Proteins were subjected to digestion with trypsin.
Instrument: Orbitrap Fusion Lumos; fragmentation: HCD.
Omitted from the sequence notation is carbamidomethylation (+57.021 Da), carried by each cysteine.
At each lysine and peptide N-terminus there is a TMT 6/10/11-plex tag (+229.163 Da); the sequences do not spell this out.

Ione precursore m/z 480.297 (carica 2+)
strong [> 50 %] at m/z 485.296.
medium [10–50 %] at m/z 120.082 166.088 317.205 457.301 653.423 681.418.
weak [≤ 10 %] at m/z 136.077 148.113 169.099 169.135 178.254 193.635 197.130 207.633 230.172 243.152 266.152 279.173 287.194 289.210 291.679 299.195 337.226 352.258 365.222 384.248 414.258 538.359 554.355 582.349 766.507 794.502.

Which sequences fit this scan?
SPAPVLF
Match confidence: 0.99

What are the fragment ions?
y1 +F	166.088
y2 +L	279.173
b1 +S	317.205
b2 +P	414.258
b3 +A	485.296
b4 +P	582.349
b5 +V	681.418
b6 +L	794.502
a1	289.210
a3	457.301
a4	554.355
a5	653.423
a6	766.507
int. PA	169.099
int. PV-CO	169.135
int. PV	197.130
int. PAP	266.152
int. PAPV	365.222
imm. F	120.082
intact tag	230.172

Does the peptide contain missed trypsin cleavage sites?
None were missed.

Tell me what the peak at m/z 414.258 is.
m/z 414.258 = b2; the first 2 residues (SP), charge 1+.

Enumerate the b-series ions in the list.
b1, b2, b3, b4, b5 and b6.

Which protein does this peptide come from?
S-layer domain protein (Dhaf_0491, B8FU09), residues 410 to 416.